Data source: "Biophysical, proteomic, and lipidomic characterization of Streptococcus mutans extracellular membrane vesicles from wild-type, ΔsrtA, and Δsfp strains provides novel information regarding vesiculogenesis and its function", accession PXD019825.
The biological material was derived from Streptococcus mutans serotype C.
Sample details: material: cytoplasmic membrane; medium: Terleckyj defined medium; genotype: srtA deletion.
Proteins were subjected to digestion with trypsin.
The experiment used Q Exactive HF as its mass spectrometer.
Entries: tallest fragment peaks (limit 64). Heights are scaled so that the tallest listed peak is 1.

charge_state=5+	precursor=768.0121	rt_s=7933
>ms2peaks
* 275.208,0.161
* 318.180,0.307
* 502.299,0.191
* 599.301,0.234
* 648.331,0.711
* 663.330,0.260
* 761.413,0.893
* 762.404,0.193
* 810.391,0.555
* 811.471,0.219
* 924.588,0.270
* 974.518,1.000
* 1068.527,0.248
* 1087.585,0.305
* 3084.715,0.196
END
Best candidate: FGLIAFGSSLDQIGPFSQTVKENAQLLNVISGNDKK (60%)
Explained peaks:
y(2): 275.21
y(6): 648.33
y(7): 761.41
y(9): 974.52
b(3): 318.18
b(5): 502.30